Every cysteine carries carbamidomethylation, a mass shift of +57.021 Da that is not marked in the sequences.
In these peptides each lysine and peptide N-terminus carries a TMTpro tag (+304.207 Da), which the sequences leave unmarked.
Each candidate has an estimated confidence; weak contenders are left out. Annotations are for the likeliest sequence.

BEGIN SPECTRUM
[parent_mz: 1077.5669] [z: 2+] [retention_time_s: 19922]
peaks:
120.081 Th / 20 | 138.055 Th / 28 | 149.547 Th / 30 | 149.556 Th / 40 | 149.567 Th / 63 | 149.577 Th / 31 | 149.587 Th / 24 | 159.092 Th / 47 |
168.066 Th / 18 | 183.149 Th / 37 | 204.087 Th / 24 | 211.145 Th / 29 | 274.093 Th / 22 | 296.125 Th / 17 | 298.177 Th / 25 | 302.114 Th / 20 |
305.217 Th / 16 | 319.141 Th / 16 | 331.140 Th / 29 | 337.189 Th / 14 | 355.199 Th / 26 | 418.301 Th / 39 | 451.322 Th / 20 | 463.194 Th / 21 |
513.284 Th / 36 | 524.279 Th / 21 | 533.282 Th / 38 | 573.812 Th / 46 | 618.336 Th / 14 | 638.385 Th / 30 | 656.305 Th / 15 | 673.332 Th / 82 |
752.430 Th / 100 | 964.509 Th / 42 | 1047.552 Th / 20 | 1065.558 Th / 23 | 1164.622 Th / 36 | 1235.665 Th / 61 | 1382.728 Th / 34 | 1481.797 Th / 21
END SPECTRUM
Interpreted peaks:
120.081  immonium F
159.092  immonium W
183.149  internal PI-CO
211.145  internal PI
298.177  internal PIS
302.114  y2-NH3
305.217  whole tag
319.141  y2
331.140  internal SGW
355.199  internal PISG
418.301  b1
463.194  y4
638.385  b3
656.305  y6-NH3
673.332  y6
752.430  b4
964.509  b6
1047.552  b7-H2O
1065.558  b7
1164.622  b8
1235.665  b9
1382.728  b10
1481.797  b11
Suggested sequence: IGYNPDTVAFVPISGWN (99%)
Modifications: only the fixed ones | Calculated monoisotopic mass: 2153.1118 Da | Precursor mass error: +3.5 ppm | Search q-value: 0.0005 | Protein match: Elongation factor 1-alpha 1 (Eef1a1, P10126) | Protein positions: 181-197 | Species: Mus musculus | Stretches of unproven order: G2-Y3, P5-D6, P12-I13, S14-G15, W16-N17

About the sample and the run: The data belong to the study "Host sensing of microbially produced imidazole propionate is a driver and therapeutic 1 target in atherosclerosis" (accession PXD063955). The sample comes from Mus musculus. Proteins were subjected to digestion with trypsin. Peptides were fragmented with HCD and the spectra were recorded on Orbitrap Fusion.